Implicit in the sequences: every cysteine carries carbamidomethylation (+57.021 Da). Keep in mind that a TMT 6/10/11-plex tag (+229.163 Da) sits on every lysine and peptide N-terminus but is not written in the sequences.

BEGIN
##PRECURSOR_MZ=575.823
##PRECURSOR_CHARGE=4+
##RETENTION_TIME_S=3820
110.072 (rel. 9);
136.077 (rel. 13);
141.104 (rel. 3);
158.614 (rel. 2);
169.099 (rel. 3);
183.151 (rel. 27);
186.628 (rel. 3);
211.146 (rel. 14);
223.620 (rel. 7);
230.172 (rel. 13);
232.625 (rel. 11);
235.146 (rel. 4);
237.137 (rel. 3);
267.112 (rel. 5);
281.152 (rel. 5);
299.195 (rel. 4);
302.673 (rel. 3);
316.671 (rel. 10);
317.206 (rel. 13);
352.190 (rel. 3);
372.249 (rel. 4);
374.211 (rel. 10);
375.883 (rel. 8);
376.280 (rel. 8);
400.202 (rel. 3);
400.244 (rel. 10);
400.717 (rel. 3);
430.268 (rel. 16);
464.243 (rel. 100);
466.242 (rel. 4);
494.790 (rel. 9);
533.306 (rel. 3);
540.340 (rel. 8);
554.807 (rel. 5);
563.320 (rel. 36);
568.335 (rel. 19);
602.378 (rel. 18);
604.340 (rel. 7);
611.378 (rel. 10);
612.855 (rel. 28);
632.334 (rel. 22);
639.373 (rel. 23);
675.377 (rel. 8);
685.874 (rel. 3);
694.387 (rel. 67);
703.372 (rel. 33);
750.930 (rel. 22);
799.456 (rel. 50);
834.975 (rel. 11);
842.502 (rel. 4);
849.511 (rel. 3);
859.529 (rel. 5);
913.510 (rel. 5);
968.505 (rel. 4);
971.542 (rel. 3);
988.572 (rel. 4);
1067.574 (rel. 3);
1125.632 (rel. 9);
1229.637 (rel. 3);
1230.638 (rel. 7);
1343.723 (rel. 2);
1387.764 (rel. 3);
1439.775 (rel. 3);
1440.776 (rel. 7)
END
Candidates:
1. SM[Oxidation]PAAPIYVHETRPEK - high, 99%
PTMs: oxidation on M2; Molecular formula: C97[13C]8H168N24[15N]2O29S; Bond coverage: 12 of 15; Protein: Transcriptional regulator, LysR family (Dhaf_4615, B8FXL5); Residues whose order the peaks leave open: P3-A4, T12-R13, P14-E15
Annotated peaks:
110.072	H immonium
136.077	Y immonium
141.104	int. PA-CO
169.099	int. PA
183.151	int. PI-CO
211.146	int. PI
230.172	whole tag
237.137	int. VH
267.112	int. HE
317.206	b1
374.211	int. PIY
375.883	y7^3
376.280	y1
400.202	int. YVH
400.244	b2-CH4SO
430.268	y5^2
464.243	b2
494.790	y6^2
533.306	y11^3
554.807	y7-NH3^2
563.320	y7^2
568.335	b4-CH4SO
602.378	y3
604.340	y8-NH3^2
612.855	y8^2
632.334	b4
639.373	b5-CH4SO
675.377	a5
685.874	y9-NH3^2
694.387	y9^2
703.372	b5
750.930	y10^2
799.456	y11^2
834.975	y12^2
842.502	y5-NH3
849.511	b7-CH4SO
859.529	y5
913.510	b7
971.542	y6-NH3
988.572	y6
1125.632	y7
1387.764	y9

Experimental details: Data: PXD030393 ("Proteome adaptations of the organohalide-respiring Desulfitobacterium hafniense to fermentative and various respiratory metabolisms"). Biological source: Desulfitobacterium hafniense DCB-2. Conditions of this sample: strain: DCB-2; material: cells; extract: OFF-Gel peptide fraction; fraction: 09. The sample was digested using trypsin. Mass spectrometer: Orbitrap Fusion Lumos. Fragmentation method: HCD.